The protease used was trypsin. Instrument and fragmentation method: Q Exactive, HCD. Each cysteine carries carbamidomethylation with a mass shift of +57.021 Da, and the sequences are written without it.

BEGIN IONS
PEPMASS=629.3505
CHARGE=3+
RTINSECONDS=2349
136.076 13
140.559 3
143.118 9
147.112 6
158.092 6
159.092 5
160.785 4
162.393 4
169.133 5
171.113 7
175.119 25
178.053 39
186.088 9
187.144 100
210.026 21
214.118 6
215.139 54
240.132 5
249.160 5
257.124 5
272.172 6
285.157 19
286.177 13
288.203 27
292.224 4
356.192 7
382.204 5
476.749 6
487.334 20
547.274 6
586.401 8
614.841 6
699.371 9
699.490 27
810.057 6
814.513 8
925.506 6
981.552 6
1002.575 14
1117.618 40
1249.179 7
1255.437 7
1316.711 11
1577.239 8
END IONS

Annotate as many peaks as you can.
175.119 [y1 +R], 288.203 [y2 +L], 487.334 [y4 +AK], 586.401 [y5 +V], 699.490 [y6 +L], 814.513 [y7 +D], 1117.618 [y10 +DST], 1316.711 [y12 +AQ], 215.139 [b2 +TL], 286.177 [b3 +A], 158.092 [y1-NH3], 187.144 [a2], 143.118 [AV-CO internal], 171.113 [AV internal], 186.088 [NA internal], 214.118 [VN internal], 257.124 [NAA internal], 285.157 [AVN internal], 356.192 [AVNA internal]

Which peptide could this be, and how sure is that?
TLAVNAAQDSTDLVAKLR, 99%

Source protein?
T-complex protein 1 subunit alpha (TCPA, C0HA30), residues 454 to 471.

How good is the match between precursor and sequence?
Theory gives m/z 629.3496; the error is then +1.5 ppm.

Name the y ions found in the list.
y1, y2, y4, y5, y6, y7, y10 and y12.